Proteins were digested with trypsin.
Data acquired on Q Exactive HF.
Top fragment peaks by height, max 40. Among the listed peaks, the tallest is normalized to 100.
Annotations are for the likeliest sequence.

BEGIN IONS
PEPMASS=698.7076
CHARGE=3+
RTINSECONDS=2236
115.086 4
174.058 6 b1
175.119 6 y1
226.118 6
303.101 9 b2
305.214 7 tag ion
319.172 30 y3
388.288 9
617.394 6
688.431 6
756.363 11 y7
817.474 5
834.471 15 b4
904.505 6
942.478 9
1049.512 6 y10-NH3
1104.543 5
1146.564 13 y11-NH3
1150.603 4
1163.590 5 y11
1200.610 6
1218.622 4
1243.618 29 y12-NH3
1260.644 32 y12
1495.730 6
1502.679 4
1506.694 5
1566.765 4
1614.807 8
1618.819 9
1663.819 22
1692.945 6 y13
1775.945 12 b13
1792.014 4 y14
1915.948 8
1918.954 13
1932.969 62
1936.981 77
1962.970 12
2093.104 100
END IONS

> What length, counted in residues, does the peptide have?
A total of 16 residues.

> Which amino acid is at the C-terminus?
The residue is arginine (R).

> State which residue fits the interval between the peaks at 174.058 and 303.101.
The gap comes to 129.043. The residue that fits is glutamate (E), residue mass 129.043.

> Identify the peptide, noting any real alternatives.
1. [+42.0106]-MEVK[+304.2071]PPPGRPQPDSGR - 0.99

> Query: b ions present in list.
b1, b2, b4 and b13.

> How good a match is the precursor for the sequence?
Theory gives m/z 698.7077; the error is then -0.1 ppm.

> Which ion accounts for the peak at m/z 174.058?
The peak at m/z 174.058 comes from b1, that is, the first residue (M), charge 1+.